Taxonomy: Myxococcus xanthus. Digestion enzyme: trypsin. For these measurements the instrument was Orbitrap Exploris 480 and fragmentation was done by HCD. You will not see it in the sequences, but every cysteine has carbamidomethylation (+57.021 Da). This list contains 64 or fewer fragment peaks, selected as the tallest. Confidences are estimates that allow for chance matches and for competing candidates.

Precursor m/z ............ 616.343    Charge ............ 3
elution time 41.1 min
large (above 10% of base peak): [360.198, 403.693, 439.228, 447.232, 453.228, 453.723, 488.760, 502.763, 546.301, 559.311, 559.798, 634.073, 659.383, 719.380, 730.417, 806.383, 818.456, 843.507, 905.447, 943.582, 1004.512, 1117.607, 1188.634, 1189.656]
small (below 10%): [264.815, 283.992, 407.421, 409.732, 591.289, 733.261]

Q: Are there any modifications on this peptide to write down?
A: No, there is none to report.

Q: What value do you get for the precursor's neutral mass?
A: Using (m/z − 1.00728) × 3, the mass is 1846.007 Da.

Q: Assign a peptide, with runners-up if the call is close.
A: ADPGHLSQVVLALVSNAR (0.99)

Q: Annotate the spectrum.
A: 360.198 (y3), 447.232 (y4), 546.301 (y5), 659.383 (y6), 730.417 (y7), 843.507 (y8), 591.289 (b6), 806.383 (b8), 403.693 (b8^2), 905.447 (b9), 453.228 (b9^2), 1004.512 (b10), 502.763 (b10^2), 1117.607 (b11), 559.311 (b11^2), 1188.634 (b12)

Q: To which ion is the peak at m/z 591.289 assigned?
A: m/z 591.289 is labelled b6, which refers to the first 6 residues (ADPGHL), charge 1+.

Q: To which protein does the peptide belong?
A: histidine kinase (BHS09_21895, A0AAE6G1Z4), residues 506 to 523; it is shared, with other genes numbering 1.

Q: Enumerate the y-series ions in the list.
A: y3, y4, y5, y6, y7 and y8.

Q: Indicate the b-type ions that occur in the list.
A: b6, b8, b9, b10, b11 and b12.